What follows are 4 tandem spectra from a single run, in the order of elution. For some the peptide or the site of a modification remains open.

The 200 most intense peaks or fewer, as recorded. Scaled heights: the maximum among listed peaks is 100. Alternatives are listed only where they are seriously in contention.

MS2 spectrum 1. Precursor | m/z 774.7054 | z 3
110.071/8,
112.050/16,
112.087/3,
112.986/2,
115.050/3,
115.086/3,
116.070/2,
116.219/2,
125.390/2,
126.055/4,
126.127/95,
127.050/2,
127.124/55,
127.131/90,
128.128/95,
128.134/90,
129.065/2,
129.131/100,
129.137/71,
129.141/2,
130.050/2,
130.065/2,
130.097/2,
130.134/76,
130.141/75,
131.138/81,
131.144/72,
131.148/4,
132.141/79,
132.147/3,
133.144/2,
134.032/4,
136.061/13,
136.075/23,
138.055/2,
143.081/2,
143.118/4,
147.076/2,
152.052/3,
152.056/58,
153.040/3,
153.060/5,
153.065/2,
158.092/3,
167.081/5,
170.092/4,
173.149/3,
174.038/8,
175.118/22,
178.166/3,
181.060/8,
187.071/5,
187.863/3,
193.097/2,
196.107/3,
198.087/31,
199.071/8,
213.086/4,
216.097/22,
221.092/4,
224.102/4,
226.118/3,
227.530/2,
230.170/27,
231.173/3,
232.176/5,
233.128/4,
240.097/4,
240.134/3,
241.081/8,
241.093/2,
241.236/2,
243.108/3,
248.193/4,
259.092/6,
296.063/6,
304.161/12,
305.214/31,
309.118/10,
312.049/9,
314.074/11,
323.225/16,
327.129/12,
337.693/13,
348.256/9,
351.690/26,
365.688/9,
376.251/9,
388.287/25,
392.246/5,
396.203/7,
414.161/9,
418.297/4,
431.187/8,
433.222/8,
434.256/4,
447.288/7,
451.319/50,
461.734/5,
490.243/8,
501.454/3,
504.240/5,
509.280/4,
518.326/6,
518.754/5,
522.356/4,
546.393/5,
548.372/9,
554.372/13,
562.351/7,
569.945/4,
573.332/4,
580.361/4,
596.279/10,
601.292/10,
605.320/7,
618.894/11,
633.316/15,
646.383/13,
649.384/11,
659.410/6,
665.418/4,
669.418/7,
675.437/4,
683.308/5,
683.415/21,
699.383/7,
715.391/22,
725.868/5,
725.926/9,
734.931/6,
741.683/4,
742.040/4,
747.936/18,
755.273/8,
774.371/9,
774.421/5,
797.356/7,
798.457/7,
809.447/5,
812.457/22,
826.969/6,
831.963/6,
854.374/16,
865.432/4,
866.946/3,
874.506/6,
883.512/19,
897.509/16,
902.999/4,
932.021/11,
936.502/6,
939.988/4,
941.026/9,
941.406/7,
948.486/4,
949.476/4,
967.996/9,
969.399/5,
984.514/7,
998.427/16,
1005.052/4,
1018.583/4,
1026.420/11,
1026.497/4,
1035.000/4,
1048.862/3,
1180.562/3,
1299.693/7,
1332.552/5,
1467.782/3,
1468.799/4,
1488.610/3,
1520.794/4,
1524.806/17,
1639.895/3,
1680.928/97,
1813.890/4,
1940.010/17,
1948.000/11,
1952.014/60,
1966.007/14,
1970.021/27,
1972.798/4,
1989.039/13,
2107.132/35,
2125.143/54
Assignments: y1 +R 175.12; y2 +E 304.16; b1 +(+304.21)-A 376.25; b2 +A 447.29; b3 +A 518.33; b4 +Q 646.38; b5 +Y 809.45; y1-17 158.09; y5-98 601.29; a1 348.26; prec-98^3 742.04; R-17 immonium 112.09; Y immonium 136.08; tag ion 305.21; tag reporter 126.13; tag reporter 127.12; tag reporter 127.13; tag reporter 128.13; tag reporter 128.13; tag reporter 129.13; tag reporter 129.14; tag reporter 129.14; tag reporter 130.13; tag reporter 130.14; tag reporter 131.14; tag reporter 131.14; tag reporter 131.15; tag reporter 132.14; tag reporter 132.15; tag reporter 133.14
Hits:
#1 (+304.21)-AAAQYSS(+79.97)QK(+304.21)S(+79.97)VEER (confidence 0.45)
#2 (+304.21)-AAAQYS(+79.97)SQK(+304.21)S(+79.97)VEER (confidence 0.30)
#3 (+304.21)-AAAQYS(+79.97)S(+79.97)QK(+304.21)SVEER (confidence 0.10)
Species: Mus musculus

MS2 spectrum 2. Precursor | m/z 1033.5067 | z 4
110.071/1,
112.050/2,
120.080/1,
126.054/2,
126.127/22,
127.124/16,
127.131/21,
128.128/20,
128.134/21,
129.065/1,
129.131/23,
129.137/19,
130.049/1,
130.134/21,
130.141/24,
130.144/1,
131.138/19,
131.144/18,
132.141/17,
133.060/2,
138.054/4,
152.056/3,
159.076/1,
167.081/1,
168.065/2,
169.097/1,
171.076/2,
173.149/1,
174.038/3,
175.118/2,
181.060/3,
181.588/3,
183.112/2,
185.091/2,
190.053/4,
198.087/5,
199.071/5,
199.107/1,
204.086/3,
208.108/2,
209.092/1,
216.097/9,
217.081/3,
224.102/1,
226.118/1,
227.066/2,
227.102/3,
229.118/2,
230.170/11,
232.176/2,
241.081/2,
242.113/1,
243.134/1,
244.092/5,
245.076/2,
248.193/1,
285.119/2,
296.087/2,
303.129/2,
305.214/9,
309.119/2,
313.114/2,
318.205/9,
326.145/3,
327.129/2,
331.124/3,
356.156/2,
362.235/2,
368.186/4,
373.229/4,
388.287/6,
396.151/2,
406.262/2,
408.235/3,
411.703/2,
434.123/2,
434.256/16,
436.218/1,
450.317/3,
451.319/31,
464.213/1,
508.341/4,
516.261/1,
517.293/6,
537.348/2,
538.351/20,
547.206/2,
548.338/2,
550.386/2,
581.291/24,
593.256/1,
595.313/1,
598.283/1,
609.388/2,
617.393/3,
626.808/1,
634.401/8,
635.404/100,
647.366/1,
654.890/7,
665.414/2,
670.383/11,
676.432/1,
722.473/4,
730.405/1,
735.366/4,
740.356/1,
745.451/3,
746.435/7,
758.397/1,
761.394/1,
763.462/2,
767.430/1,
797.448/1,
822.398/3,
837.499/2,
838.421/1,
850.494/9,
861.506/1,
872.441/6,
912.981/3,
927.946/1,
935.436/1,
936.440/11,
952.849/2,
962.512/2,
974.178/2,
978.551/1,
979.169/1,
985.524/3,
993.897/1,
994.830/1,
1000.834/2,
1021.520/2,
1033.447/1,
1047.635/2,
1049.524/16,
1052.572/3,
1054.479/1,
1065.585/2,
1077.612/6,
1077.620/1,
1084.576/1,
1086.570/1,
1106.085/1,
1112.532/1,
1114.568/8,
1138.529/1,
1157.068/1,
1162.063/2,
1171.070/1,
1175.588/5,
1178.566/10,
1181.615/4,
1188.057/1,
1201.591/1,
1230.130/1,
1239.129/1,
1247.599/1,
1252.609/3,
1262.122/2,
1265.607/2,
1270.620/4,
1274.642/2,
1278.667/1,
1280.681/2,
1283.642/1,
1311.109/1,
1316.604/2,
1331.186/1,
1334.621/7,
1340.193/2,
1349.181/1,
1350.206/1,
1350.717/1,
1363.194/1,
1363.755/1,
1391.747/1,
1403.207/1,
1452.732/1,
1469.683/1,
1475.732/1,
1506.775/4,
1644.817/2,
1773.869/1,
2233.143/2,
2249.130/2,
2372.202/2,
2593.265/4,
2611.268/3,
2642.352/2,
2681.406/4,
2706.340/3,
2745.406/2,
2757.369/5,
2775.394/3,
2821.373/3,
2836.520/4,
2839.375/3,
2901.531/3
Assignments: y1 +K(+304.21) 451.32; y2 +S 538.35; y3 +P 635.40; y3^2 318.21; y4 +Q 763.46; y5 +S 850.49; y6 +Q 978.55; y7 +S 1065.59; y22^2 1350.21; b1 +(+304.21)-E 434.26; b2 +M(+15.99) 581.29; b4 +PG 735.37; b5 +S 822.40; b6 +N 936.44; b7 +I 1049.52; b8 +E 1178.57; b9 +S 1265.61; b24^2 1469.68; y3-18 617.39; y4-18 745.45; y4-17 746.44; y4-18^2 373.23; y22-18 2681.41; b2-64 517.29; b5-64 758.40; b6-64 872.44; b7-64 985.52; b8-64 1114.57; b10-98 1334.62; b19-98^2 1171.07; b21-18^2 1311.11; b23-98^2 1363.19; a1 406.26; int SA 159.08; int PS-18 167.08; int PA 169.10; int PS 185.09; int QS-18 198.09; int ES-18 199.07; int PE-28 199.11; int PE-18 209.09; int QS 216.10; int ES 217.08; int PGS-18 224.10; int QP 226.12; int PE 227.10; int EV 229.12; int PGS 242.11; int IE 243.13; int DQ 244.09; int SQS-18 285.12; int SQS 303.13; int DQS-18 313.11; int DQS 331.12; int PGSN 356.16; int PGSNIE 598.28; int PEVEER 740.36; tag ion 305.21; tag reporter 126.13; tag reporter 127.12; tag reporter 127.13; tag reporter 128.13; tag reporter 128.13; tag reporter 129.13; tag reporter 129.14; tag reporter 130.13; tag reporter 130.14; tag reporter 130.14; tag reporter 131.14; tag reporter 131.14; tag reporter 132.14; y22^2 M+1 1350.72
Hits:
#1 (+304.21)-EM(+15.99)PGSNIESS(+79.97)PEVEERPAVLSALDQSQSQPSK(+304.21) (confidence 0.65)
#2 (+304.21)-EM(+15.99)PGSNIESSPEVEERPAVLS(+79.97)ALDQSQSQPSK(+304.21) (confidence 0.10)
#3 (+304.21)-EM(+15.99)PGSNIES(+79.97)SPEVEERPAVLSALDQSQSQPSK(+304.21) (confidence 0.10)
Species: Mus musculus

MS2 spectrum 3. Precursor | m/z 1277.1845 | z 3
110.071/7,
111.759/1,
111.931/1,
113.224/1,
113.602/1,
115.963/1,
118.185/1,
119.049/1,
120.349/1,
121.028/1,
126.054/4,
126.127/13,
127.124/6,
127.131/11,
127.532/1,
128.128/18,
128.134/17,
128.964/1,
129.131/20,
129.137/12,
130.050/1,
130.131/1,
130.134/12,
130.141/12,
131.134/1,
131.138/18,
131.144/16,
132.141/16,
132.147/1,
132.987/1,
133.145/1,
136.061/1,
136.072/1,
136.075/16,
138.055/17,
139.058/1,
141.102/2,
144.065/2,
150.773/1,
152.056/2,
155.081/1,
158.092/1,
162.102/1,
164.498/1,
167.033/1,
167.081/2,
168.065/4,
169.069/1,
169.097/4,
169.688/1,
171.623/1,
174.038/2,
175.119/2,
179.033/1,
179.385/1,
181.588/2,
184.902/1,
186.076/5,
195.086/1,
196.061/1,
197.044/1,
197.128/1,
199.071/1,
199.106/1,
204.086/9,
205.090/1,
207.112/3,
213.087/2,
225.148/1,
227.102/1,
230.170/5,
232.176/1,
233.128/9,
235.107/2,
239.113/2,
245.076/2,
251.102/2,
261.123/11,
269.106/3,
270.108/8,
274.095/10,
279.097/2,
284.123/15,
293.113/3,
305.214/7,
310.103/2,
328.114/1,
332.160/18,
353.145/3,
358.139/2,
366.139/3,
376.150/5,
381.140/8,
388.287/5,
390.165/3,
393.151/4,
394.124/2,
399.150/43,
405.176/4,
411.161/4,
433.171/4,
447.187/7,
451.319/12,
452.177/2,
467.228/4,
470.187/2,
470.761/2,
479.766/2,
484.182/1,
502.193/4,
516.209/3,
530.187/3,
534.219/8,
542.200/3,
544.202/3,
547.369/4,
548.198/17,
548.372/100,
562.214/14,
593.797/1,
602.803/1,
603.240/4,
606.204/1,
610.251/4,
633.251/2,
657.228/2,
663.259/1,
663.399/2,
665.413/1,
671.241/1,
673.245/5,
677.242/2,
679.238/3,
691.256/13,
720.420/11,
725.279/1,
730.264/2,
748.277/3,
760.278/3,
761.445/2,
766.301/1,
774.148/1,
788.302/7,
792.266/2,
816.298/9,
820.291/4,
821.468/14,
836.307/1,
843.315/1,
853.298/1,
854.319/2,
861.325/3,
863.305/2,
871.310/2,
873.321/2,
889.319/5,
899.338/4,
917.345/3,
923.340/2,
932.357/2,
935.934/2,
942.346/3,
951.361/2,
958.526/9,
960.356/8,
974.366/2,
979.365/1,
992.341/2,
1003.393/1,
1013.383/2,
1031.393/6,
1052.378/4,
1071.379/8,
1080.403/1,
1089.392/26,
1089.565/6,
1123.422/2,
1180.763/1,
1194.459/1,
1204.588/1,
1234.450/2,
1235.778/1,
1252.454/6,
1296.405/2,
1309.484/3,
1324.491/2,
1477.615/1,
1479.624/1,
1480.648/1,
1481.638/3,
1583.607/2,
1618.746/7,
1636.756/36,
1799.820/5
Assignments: y1 +K(+304.21) 451.32; y2 +P 548.37; y3 +D 663.40; y4 +G 720.42; y5 +T 821.47; y6 +H 958.53; y6^2 479.77; y7 +M 1089.57; y8 +D 1204.59; y8^2 602.80; y12 1636.76; y13 +Y 1799.82; y14^2 +A 935.93; b2 +(+42.01)-SY 293.11; b3 +P 390.17; b6 +ADD 691.26; b7 +Y 854.32; y6-18^2 470.76; y8-18^2 593.80; y12-18 1618.75; b6-18 673.25; b7-18 836.31; b9-98 1052.38; b11-98 1252.45; a6 663.26; int PGD 270.11; int PAD 284.12; int YPA 332.16; int YDP 376.15; int DDY 394.12; int PADD 399.15; int HTGD 411.16; int YPGD 433.17; int YPAD 447.19; int PGDYD 548.20; int PADDY 562.21; int PGDYDM 679.24; H immonium 110.07; Y immonium 136.08; tag ion 305.21; tag reporter 126.13; tag reporter 127.12; tag reporter 127.13; tag reporter 128.13; tag reporter 128.13; tag reporter 129.13; tag reporter 129.14; tag reporter 130.13; tag reporter 130.13; tag reporter 130.14; tag reporter 131.13; tag reporter 131.14; tag reporter 131.14; tag reporter 132.14; tag reporter 132.15; tag reporter 133.15
Hits:
#1 (+42.01)-SYPADDYES(+79.97)EAAYDPYAYPGDYDMHTGDPK(+304.21) (confidence 0.70)
#2 (+42.01)-SYPADDYESEAAY(+79.97)DPYAYPGDYDMHTGDPK(+304.21) (confidence 0.10)
#3 (+42.01)-SYPADDYESEAAYDPY(+79.97)AYPGDYDMHTGDPK(+304.21) (confidence 0.05)
Species: Mus musculus

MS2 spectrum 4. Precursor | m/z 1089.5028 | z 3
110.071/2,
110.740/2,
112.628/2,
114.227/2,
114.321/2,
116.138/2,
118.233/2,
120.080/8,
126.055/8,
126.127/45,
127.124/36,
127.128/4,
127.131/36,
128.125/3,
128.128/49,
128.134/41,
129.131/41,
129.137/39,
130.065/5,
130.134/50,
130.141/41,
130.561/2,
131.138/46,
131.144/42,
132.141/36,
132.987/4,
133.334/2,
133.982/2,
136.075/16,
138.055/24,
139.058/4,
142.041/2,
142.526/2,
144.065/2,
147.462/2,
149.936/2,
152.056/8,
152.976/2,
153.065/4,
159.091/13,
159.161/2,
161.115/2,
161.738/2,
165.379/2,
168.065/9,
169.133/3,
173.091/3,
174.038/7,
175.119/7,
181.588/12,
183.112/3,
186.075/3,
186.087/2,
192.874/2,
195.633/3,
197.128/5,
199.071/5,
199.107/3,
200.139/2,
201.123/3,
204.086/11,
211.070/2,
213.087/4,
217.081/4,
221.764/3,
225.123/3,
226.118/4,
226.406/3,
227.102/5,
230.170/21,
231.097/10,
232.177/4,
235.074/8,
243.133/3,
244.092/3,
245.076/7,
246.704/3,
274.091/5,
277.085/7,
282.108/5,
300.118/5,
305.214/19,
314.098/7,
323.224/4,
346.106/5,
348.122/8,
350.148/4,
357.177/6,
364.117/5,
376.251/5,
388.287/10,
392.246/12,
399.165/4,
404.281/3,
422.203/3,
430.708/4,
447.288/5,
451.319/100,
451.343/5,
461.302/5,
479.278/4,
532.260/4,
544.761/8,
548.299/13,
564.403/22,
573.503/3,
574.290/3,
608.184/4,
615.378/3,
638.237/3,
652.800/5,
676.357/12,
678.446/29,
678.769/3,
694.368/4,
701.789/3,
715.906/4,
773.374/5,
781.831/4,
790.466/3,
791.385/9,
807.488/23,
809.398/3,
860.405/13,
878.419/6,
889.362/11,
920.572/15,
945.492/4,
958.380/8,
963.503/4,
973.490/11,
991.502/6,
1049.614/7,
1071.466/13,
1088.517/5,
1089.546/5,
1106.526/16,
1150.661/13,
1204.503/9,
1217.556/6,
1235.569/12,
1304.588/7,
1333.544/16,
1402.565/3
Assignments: y1 +K(+304.21) 451.32; y2 +I 564.40; y3 +N 678.45; y4 +E 807.49; y5 +L 920.57; y6 +E 1049.61; y7 +T 1150.66; b1 +(+304.21)-S 392.25; b2 +S 479.28; b5 +S(+79.97)QD 889.36; b8 +SLD 1204.50; b9 +E 1333.54; y4-17 790.47; b3-98 548.30; b4-98 676.36; b5-98 791.39; b6-98 878.42; b6-18 958.38; b7-98 991.50; b7-18 1071.47; b8-98 1106.53; b9-98 1235.57; b10-18 1402.57; int SL-18 183.11; int ES-18 199.07; int SL 201.12; int TE-18 213.09; int ES 217.08; int EL-18 225.12; int TE 231.10; int SM(+15.99) 235.07; int EL 243.13; int QD 244.09; int DE 245.08; int M(+15.99)E 277.09; int ESM(+15.99)-18 346.11; int M(+15.99)EA 348.12; int YW 350.15; int LEN 357.18; int ESM(+15.99) 364.12; Y immonium 136.08; W immonium 159.09; tag ion 305.21; tag reporter 126.13; tag reporter 127.12; tag reporter 127.13; tag reporter 127.13; tag reporter 128.13; tag reporter 128.13; tag reporter 128.13; tag reporter 129.13; tag reporter 129.14; tag reporter 130.13; tag reporter 130.14; tag reporter 131.14; tag reporter 131.14; tag reporter 132.14
Hits:
#1 (+304.21)-SSS(+79.97)QDSLDESM(+15.99)EAYWTELENIK(+304.21) (confidence 0.90)
Theoretical neutral mass: 3265.4871 Da | Species: Mus musculus | Order not fixed by the main ion series: S3-D5, S6-D8, S10-W15

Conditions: Material from Mus musculus was analysed. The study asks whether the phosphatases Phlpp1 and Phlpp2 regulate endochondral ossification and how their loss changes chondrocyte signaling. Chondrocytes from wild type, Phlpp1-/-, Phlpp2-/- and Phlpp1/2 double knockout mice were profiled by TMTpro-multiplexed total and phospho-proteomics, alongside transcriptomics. Sample details: material: chondrocytes; extract: phosphopeptide enriched (Fe-NTA); fraction: 02. Enzyme used for proteolysis: trypsin. Acquisition was done on Orbitrap Fusion Lumos.